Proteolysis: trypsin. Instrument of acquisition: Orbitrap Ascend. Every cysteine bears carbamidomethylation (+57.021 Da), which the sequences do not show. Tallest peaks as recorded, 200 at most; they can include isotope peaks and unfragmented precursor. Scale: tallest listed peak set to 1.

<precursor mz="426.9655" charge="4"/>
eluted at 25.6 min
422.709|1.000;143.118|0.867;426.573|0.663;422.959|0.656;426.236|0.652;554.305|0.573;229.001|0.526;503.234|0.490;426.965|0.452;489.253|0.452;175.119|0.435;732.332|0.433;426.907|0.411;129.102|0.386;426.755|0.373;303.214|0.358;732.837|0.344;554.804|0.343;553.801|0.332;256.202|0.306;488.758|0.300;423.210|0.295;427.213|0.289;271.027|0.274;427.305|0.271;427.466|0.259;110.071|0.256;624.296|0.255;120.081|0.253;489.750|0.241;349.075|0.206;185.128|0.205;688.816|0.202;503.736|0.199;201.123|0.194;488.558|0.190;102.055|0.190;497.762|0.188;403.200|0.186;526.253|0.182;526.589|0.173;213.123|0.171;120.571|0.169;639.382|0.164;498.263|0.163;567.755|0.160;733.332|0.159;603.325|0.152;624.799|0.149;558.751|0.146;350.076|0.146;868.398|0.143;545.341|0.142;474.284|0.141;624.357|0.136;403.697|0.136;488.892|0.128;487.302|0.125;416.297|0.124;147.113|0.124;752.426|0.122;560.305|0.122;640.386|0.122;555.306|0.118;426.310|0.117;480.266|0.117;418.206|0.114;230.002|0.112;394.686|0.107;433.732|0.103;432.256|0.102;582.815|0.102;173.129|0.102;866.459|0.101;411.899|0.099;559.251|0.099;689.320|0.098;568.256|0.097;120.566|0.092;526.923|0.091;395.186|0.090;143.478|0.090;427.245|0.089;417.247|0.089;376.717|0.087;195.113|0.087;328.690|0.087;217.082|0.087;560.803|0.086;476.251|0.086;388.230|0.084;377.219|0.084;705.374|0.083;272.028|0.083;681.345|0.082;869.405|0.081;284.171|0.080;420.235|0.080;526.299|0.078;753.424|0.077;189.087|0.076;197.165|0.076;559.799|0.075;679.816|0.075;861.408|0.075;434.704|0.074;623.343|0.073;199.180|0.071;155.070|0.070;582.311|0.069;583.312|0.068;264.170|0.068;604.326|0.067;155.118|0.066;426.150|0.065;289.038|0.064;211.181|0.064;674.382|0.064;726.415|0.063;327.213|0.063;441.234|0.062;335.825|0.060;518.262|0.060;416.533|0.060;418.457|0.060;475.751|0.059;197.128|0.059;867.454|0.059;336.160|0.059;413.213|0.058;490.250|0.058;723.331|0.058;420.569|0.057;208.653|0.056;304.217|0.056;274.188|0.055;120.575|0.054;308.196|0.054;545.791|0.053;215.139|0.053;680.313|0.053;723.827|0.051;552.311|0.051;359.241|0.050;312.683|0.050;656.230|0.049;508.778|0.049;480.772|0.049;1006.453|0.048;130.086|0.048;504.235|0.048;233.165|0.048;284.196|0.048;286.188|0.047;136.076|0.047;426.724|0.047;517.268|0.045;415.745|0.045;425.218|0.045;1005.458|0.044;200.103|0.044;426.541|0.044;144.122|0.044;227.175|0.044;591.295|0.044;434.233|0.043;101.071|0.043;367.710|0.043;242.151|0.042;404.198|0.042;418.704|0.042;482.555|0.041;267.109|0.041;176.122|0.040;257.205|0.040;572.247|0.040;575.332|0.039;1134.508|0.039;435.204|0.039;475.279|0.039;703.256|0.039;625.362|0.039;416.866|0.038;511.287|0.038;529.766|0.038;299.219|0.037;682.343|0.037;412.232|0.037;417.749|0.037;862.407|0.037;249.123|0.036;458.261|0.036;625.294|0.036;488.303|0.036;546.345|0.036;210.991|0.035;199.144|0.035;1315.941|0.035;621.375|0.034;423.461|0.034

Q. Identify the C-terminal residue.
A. Arginine, i.e. R.

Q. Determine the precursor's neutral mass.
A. 1703.833 Da, calculated as (m/z − 1.00728) × 4.

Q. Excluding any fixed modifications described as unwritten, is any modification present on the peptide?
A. Yes. The peptide carries the following: dioxidation on M8.

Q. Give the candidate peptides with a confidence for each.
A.
#1 KLSELEHM[+31.9898]CLEKR | 90%

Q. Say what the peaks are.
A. 175.12 = y1, 303.21 = y2, 432.26 = y3, 545.34 = y4, 705.37 = y5, 868.40 = y6, 434.70 = y6^2, 1005.46 = y7, 503.23 = y7^2, 335.83 = y7^3, 1134.51 = y8, 567.76 = y8^2, 624.30 = y9^2, 416.53 = y9^3, 688.82 = y10^2, 732.33 = y11^2, 488.56 = y11^3, 526.25 = y12^3, 458.26 = b4, 286.19 = y2-NH3, 264.17 = y4-H2O^2, 558.75 = y8-H2O^2, 679.82 = y10-H2O^2, 723.33 = y11-H2O^2, 441.23 = b4-NH3, 572.25 = b9-NH3^2, 422.71 = parent-NH3^4, 426.97 = parent^4, 102.06 = imm. E, 110.07 = imm. H, 176.12 = y1 13C, 304.22 = y2 13C, 336.16 = y7^3 13C, 416.87 = y9^3 13C, 422.96 = parent-NH3^4 13C, 423.21 = parent-NH3^4 13C2, 423.46 = parent-NH3^4 13C3, 427.21 = parent^4 13C, 427.47 = parent^4 13C2, 435.20 = y6^2 13C, 488.89 = y11^3 13C, 503.74 = y7^2 13C, 504.24 = y7^2 13C2, 526.59 = y12^3 13C, 526.92 = y12^3 13C2, 546.35 = y4 13C, 559.25 = y8-H2O^2 13C, 568.26 = y8^2 13C, 624.80 = y9^2 13C, 625.29 = y9^2 13C2, 680.31 = y10-H2O^2 13C, 689.32 = y10^2 13C, 723.83 = y11-H2O^2 13C, 732.84 = y11^2 13C, 733.33 = y11^2 13C2, 869.41 = y6 13C, 1006.45 = y7 13C

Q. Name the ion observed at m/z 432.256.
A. The ion observed at m/z 432.256 is y3. It represents the last 3 residues (EKR), charge 1+.

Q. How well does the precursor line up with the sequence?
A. m/z calculated: 426.9656. Resulting error: -0.3 ppm.

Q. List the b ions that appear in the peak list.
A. b4.